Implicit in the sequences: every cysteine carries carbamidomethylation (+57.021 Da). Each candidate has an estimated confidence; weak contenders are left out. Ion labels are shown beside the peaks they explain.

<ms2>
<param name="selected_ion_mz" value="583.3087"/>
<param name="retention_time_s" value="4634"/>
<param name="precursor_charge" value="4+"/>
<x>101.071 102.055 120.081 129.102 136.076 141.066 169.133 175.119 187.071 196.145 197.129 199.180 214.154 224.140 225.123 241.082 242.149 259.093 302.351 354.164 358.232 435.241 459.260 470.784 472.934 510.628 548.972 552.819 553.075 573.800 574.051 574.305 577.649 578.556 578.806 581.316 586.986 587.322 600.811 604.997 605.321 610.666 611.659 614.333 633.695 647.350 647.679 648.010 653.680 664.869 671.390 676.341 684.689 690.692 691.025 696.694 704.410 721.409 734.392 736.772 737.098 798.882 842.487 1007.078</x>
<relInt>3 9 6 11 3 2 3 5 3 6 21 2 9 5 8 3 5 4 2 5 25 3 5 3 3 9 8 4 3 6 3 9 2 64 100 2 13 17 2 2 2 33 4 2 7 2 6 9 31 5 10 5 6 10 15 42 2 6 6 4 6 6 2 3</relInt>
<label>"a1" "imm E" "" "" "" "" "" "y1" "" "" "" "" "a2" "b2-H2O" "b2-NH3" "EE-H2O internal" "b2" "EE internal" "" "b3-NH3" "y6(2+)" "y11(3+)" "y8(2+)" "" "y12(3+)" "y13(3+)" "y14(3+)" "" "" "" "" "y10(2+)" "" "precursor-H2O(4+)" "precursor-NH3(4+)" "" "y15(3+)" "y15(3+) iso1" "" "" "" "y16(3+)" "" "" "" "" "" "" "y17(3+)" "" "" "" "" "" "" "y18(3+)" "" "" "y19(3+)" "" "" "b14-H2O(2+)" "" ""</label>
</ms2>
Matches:
1. QLEEANDLLRTESDTAVRLR with an M+1 precursor	highly likely
Mods: none
Share of listed intensity explained: 69%
Protein's organism: Homo sapiens
Neutral mass: 2329.206 Da (M+1 peak)
Residues the ladder does not order: T11-E12, S13-D14, T15-L19

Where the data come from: Sample from Homo sapiens. Conditions of this sample: material: cultured breast cancer cells. The digestion used trypsin. Fragmentation = HCD.